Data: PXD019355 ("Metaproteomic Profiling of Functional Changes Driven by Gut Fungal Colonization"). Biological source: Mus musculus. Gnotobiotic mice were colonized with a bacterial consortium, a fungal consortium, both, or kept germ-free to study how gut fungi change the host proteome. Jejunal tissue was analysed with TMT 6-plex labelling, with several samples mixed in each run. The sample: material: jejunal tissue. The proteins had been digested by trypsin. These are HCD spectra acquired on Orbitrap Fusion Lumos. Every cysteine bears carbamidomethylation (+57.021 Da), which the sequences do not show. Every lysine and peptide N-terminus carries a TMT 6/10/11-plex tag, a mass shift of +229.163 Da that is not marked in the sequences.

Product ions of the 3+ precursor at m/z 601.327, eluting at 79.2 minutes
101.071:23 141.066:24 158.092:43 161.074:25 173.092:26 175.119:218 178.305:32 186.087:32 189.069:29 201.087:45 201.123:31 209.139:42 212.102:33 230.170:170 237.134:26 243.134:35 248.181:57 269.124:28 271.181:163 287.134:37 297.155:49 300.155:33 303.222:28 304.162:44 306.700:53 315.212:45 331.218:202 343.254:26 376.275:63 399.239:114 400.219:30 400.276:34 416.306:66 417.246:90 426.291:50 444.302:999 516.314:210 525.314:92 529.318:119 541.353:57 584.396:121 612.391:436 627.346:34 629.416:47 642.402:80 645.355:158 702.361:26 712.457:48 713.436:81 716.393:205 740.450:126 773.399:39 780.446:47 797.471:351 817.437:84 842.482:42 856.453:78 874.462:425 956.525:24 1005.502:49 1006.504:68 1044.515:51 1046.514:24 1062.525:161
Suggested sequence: TLPAQGMGTAEVLER
P(correct): 0.99
Mods: only the fixed ones; Elemental formula: C74[13C]4H133N20[15N]O25S; Monoisotopic mass: 1800.9607 Da; Share of listed intensity explained: 79%; Measured neutral mass: 1800.959 Da
Ion assignments:
m/z 175.119: y1
m/z 304.162: y2
m/z 417.246: y3
m/z 516.314: y4
m/z 645.355: y5
m/z 716.393: y6
m/z 817.437: y7
m/z 874.462: y8
m/z 1005.502: y9
m/z 1062.525: y10
m/z 331.218: b1
m/z 444.302: b2
m/z 541.353: b3
m/z 612.391: b4
m/z 740.450: b5
m/z 797.471: b6
m/z 158.092: y1-17
m/z 287.134: y2-17
m/z 399.239: y3-18
m/z 400.219: y3-17
m/z 627.346: y5-18
m/z 856.453: y8-18
m/z 1044.515: y10-18
m/z 426.291: b2-18
m/z 780.446: b6-17
m/z 303.222: a1
m/z 416.306: a2
m/z 584.396: a4
m/z 712.457: a5
m/z 161.074: int GM-28
m/z 173.092: int TA
m/z 186.087: int QG
m/z 189.069: int GM
m/z 201.087: int AE
m/z 243.134: int LE
m/z 297.155: int PAQ
m/z 300.155: int AEV
m/z 101.071: immonium Q
m/z 230.170: cleaved tag